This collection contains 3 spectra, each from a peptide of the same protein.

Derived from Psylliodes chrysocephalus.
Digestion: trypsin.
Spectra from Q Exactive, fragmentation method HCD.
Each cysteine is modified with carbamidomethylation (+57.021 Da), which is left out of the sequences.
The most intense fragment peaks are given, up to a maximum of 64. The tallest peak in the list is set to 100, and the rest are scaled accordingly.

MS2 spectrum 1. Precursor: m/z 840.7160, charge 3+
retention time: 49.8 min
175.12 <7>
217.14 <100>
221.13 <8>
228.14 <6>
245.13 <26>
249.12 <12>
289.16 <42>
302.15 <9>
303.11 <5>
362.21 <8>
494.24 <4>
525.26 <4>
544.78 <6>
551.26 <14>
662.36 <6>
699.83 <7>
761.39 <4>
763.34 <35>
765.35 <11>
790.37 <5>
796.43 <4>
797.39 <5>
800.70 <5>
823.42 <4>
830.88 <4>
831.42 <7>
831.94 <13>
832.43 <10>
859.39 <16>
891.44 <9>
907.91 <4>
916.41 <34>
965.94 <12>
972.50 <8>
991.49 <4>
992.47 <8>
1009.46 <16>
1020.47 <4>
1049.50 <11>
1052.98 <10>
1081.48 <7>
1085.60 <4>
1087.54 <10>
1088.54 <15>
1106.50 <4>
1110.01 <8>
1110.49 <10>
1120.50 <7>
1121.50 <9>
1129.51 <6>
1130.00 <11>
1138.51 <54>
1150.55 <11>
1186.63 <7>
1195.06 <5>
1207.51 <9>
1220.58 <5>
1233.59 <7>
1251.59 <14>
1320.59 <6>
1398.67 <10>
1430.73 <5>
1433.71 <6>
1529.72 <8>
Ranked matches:
  MLGGGSSVNGMMFTTGTKPDFDNR - confident, 99%
Fragment annotation: y1 175.12, y2 289.16, y4 551.26, y6 763.34, y7 891.44, y8 992.47, y9 1049.50, y10 1150.55, y11 1251.59, y12 1398.67, y12^2 699.83, y13 1529.72, y13^2 765.35, y14^2 830.88, y15^2 859.39, y16^2 916.41, y17^2 965.94, y18^2 1009.46, y19^2 1052.98, y20^2 1081.48, y21^2 1110.01, y22^2 1138.51, y23^2 1195.06, b2 245.13, b3 302.15, y11-H2O 1233.59, y16-NH3^2 907.91, y22-H2O^2 1129.51, y22-NH3^2 1130.00, a2 217.14, int(FT-CO) 221.13, int(LGG) 228.14, int(FT) 249.12, int(NGM) 303.11

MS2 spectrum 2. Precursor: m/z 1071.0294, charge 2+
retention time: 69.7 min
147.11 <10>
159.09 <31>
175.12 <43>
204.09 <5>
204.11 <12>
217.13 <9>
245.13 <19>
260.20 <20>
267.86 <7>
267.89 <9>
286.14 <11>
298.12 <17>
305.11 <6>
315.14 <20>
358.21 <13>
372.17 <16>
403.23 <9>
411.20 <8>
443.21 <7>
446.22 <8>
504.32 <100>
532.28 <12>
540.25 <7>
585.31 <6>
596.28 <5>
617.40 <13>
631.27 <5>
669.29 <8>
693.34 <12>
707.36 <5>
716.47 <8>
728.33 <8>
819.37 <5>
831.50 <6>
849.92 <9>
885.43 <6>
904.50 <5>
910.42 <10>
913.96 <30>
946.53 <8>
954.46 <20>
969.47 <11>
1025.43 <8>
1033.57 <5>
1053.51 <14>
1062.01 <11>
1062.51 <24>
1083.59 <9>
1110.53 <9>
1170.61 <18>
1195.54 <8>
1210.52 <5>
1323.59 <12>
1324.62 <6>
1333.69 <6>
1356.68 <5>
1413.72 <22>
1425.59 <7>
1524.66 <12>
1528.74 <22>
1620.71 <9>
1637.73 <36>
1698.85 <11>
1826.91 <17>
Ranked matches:
  WQGAGIDGWSHDDVLPFIK - confident, 99%
Fragment annotation: y1 147.11, y2 260.20, y4 504.32, y5 617.40, y6 716.47, y7 831.50, y8 946.53, y9 1083.59, y10 1170.61, y11 1356.68, y12 1413.72, y12^2 707.36, y13 1528.74, y15 1698.85, y15^2 849.92, y16^2 885.43, y17 1826.91, y17^2 913.96, b2 315.14, b3 372.17, b4 443.21, b7 728.33, b11 1195.54, b13 1425.59, b14 1524.66, b15 1637.73, b15^2 819.37, y18-NH3^2 969.47, b2-NH3 298.12, b6-NH3 596.28, b15-NH3 1620.71, precursor-H2O^2 1062.01, precursor-NH3^2 1062.51, int(PF-CO) 217.13, int(PF) 245.13, int(GID) 286.14, int(LPF) 358.21, imm W 159.09

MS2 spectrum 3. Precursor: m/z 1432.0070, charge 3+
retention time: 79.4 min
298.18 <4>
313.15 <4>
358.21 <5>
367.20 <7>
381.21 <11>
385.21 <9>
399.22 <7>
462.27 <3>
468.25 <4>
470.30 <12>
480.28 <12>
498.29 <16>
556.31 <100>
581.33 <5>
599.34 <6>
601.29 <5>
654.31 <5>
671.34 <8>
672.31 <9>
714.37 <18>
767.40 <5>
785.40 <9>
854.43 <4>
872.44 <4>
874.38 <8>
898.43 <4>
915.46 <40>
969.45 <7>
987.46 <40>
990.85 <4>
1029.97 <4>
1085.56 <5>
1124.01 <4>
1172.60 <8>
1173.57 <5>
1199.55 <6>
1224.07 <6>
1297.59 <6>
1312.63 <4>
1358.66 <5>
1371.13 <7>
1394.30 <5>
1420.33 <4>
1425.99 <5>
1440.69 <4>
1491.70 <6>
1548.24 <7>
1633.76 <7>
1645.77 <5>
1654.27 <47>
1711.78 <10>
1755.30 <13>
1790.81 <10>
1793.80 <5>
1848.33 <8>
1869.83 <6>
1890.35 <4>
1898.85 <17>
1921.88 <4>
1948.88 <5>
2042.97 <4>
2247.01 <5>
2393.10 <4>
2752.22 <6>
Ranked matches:
  LPSTVTDASDPDIQLFFTVTSHQCSSTGESGLPFDPTNPK - confident, 98%
Fragment annotation: y3 358.21, y5 556.31, y6 671.34, y8 915.46, y10 1085.56, y11 1172.60, y13 1358.66, y16 1633.76, y17 1793.80, y18 1921.88, y19^2 1029.97, y21 2247.01, y21^2 1124.01, y23^2 1224.07, y24^2 1297.59, y25^2 1371.13, y27^2 1491.70, y28^2 1548.24, y30^2 1654.27, y31^2 1711.78, y32^2 1755.30, y33^2 1790.81, y34^2 1848.33, y35^2 1898.85, b3 298.18, b4 399.22, b5 498.29, b6 599.34, b7 714.37, b8 785.40, b9 872.44, b10 987.46, b12 1199.55, b13 1312.63, b14 1440.69, b35^2 1869.83, y6-NH3 654.31, y8-NH3 898.43, y30-NH3^2 1645.77, y35-NH3^2 1890.35, b4-H2O 381.21, b5-H2O 480.28, b6-H2O 581.33, b8-H2O 767.40, b9-H2O 854.43, b10-H2O 969.45, a5 470.30, precursor-H2O^3 1425.99, int(PTN) 313.15, int(PSTV) 385.21, int(PSTVTD) 601.29

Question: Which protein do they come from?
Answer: Glucose-methanol-choline oxidoreductase N-terminal domain-containing protein (PSYICH_LOCUS11051, A0A9P0GI01).

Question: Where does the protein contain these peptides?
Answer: MLGGGSSVNGMMFTTGTKPDFDNR (138-161), WQGAGIDGWSHDDVLPFIK (162-180), LPSTVTDASDPDIQLFFTVTSHQCSSTGESGLPFDPTNPK (400-439).

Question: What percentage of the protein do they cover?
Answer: 83 of its 608 residues (14%).